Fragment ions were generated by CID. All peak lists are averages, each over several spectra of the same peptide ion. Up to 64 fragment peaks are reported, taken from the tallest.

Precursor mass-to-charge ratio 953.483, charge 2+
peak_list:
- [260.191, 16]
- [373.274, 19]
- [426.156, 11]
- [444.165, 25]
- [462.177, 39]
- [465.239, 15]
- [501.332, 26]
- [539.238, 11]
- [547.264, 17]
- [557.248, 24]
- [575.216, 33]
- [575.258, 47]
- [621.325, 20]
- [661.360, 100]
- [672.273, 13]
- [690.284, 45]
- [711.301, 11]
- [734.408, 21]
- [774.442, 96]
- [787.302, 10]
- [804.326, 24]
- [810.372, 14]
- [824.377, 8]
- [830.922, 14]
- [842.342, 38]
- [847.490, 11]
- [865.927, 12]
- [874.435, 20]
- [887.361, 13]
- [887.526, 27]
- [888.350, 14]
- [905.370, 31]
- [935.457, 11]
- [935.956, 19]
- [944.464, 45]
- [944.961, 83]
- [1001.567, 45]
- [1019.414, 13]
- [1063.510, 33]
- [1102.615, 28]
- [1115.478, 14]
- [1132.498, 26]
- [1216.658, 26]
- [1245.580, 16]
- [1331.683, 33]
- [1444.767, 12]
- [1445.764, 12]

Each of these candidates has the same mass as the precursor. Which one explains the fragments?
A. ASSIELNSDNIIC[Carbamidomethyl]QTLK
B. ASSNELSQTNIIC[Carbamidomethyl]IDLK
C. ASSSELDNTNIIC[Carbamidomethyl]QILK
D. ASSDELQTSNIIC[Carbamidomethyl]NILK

C.

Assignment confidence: 99%
Ions assigned: 260.191 (y(2)), 373.274 (y(3)), 444.165 (b(5)-H2O), 462.177 (b(5)), 501.332 (y(4)), 547.264 (a(6)), 557.248 (b(6)-H2O), 575.258 (b(6)), 661.360 (y(5)), 672.273 (b(7)-H2O), 690.284 (b(7)), 774.442 (y(6)), 787.302 (b(8)-NH3), 804.326 (b(8)), 830.922 (y(14)²⁺), 865.927 (y(15)-NH3²⁺), 874.435 (y(15)²⁺), 887.361 (b(9)-H2O), 887.526 (y(7)), 888.350 (b(9)-NH3), 905.370 (b(9)), 944.464 (prec-H2O²⁺), 944.961 (prec-NH3²⁺), 1001.567 (y(8)), 1019.414 (b(10)), 1102.615 (y(9)), 1115.478 (b(11)-NH3), 1132.498 (b(11)), 1216.658 (y(10)), 1245.580 (b(12)), 1331.683 (y(11)), 1444.767 (y(12)), 1445.764 (y(12)+i)